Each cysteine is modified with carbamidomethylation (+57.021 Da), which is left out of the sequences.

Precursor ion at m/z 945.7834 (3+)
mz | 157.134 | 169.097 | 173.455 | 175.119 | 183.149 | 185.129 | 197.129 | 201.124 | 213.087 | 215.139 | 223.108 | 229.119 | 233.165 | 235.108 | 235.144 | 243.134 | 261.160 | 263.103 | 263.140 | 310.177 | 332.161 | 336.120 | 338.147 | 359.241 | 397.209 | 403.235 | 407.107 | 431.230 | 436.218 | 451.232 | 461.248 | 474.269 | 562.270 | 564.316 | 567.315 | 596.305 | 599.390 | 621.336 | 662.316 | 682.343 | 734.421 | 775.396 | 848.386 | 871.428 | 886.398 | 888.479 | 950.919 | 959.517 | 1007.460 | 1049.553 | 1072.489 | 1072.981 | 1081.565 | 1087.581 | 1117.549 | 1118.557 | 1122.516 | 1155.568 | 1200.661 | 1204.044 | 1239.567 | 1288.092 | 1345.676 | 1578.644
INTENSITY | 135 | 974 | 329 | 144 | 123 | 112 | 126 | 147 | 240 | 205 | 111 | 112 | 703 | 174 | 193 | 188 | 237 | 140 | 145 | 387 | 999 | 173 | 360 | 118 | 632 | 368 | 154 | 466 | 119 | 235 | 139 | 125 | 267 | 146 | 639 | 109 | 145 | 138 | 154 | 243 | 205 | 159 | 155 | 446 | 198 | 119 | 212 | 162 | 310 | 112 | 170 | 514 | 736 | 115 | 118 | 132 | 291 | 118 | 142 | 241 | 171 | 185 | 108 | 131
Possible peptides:
  LFPAYVMLEMEATREENEN[Deamidated]GISYK (almost certain, 98%)
Error: +5.0 ppm; Protein's organism: Fusobacterium nucleatum; Observed mass: 2834.328 Da
Peak identities:
| m/z | ion |
|---|---|
| 310.177 | y_2 |
| 397.209 | y_3 |
| 567.315 | y_5 |
| 682.343 | y_6 |
| 886.398 | y_15++ |
| 950.919 | y_16++ |
| 1007.460 | y_17++ |
| 1072.981 | y_18++ |
| 1122.516 | y_19++ |
| 1204.044 | y_20++ |
| 1239.567 | y_21++ |
| 1288.092 | y_22++ |
| 261.160 | b_2 |
| 233.165 | a_2 |
| 332.161 | int. PAY |
| 431.230 | int. PAYV |
| 562.270 | int. PAYVM |

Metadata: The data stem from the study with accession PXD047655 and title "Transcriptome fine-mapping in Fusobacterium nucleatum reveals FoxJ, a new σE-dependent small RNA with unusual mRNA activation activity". The sample analysed here came from Fusobacterium nucleatum subsp. nucleatum ATCC 23726. The sample: strain: ATCC 23726; material: cells; genome: NZ_CP028109.1. Protein cleavage by trypsin. Precursors were fragmented using HCD; instrument: Orbitrap Fusion.